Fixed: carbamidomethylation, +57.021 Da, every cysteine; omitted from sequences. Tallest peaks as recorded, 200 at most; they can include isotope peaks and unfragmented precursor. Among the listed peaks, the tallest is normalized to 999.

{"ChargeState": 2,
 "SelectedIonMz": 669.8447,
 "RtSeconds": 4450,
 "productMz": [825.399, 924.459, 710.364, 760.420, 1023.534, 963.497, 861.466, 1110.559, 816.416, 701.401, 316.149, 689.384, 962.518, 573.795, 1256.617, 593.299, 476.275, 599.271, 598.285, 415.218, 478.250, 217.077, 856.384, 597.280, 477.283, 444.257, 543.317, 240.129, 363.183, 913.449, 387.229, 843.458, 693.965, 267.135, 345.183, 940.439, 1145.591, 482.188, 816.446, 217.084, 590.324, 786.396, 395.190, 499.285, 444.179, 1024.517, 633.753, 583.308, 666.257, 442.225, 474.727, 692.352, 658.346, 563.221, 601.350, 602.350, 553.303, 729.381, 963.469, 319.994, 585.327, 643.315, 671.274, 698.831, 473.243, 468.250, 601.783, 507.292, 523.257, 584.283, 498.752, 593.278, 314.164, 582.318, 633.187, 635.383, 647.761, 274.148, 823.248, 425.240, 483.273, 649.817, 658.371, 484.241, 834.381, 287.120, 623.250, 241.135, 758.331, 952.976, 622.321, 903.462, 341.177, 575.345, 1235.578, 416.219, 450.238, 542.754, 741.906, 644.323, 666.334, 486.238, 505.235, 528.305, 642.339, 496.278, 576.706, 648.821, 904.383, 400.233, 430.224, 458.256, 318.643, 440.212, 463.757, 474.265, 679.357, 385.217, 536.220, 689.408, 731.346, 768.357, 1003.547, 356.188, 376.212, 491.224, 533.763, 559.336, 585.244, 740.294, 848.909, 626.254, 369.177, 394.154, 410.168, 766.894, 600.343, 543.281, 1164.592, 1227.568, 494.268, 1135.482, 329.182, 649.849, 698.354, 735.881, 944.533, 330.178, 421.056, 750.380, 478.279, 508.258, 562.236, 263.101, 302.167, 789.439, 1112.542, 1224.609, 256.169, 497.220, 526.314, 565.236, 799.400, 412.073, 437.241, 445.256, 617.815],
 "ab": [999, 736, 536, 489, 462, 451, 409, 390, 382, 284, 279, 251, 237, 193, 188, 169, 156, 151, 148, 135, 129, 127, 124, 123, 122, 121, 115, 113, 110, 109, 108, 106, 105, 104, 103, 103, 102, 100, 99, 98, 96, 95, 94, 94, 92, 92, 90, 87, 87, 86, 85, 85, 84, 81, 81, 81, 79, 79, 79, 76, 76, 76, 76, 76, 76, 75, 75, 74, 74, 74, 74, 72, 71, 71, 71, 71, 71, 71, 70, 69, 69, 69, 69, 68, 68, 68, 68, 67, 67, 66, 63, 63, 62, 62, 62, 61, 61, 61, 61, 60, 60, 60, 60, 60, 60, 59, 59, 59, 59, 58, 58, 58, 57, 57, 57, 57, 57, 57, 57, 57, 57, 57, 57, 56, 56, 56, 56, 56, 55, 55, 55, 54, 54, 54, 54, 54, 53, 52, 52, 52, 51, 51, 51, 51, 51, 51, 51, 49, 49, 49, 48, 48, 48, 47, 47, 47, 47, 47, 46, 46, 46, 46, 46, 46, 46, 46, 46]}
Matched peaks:
- y4, 597.280
- y5, 710.364
- y6, 825.399
- y7, 924.459
- y8, 1023.534
- b2, 217.084
- b3, 316.149
- b4, 415.218
- b5-H2O, 496.278
- b4 isotope, 416.219
Peptide matches:
  TDVVVDIVCYR: 0.99
Modified residues: only the fixed ones | Mass error: +7.4 ppm | Bond coverage: 6 of 10 | From protein: 2-oxoglutarate dehydrogenase, mitochondrial (kgd1, O74378) | Neutral mass: 1337.675 Da
Probably co-isolated: LNFFDTGVAPTR/2 at m/z 669.35, with y4 444.257, y6 600.343, y8 816.416, y10 1110.559

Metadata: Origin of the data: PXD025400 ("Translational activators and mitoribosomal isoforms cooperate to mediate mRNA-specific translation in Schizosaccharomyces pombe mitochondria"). Species sampled: Schizosaccharomyces pombe 927. Experimental condition: material: mitochondria; extract: anti-cMyc immunoprecipitate. The digesting enzyme was trypsin. Instrument = timsTOF Pro.